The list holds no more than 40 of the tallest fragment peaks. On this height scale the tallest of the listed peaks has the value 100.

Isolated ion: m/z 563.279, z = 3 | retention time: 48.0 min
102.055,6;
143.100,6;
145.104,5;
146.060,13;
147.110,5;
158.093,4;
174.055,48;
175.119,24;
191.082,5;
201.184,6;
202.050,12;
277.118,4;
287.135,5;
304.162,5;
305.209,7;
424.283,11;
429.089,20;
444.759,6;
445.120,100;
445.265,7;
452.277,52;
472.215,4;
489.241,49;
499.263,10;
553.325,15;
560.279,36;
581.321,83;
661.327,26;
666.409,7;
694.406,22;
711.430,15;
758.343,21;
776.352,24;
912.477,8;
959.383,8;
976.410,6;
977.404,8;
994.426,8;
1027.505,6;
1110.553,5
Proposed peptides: {"(itraq8)-FEIW(diox)DTAGQER": 0.90}
PTMs: an iTRAQ 8-plex tag on the N-terminus and dioxidation on W4 | Formula: C67[13C]7H110N19[15N]O25 | Calculated mass: 1686.8156 Da | Explained intensity: 62% | Bonds covered: 9 of 10 | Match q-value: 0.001 | Measured neutral mass: 1686.815 Da | Order not fixed by the main ion series: G8-Q9
Peak assignments: {"102.06": "immonium E", "158.09": "y1-NH3", "175.12": "y1", "287.14": "y2-NH3", "304.16": "y2", "305.21": "intact tag", "424.28": "a1", "452.28": "b1", "472.22": "y4-NH3", "489.24": "y4", "553.33": "a2", "560.28": "y5", "581.32": "b2", "661.33": "y6", "666.41": "a3", "694.41": "b3", "758.34": "y7-H2O", "776.35": "y7", "912.48": "b4", "976.41": "y8-H2O", "977.40": "y8-NH3", "994.43": "y8", "1027.51": "b5"}

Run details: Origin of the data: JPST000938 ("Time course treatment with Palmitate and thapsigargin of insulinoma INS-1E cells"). In terms of species, the sample is from Rattus rattus. Sample conditions: material: INS-1E insulinoma cells; strain: INS-1E. Peptides were produced with trypsin as the protease. Instrument: LTQ Orbitrap Velos, HCD.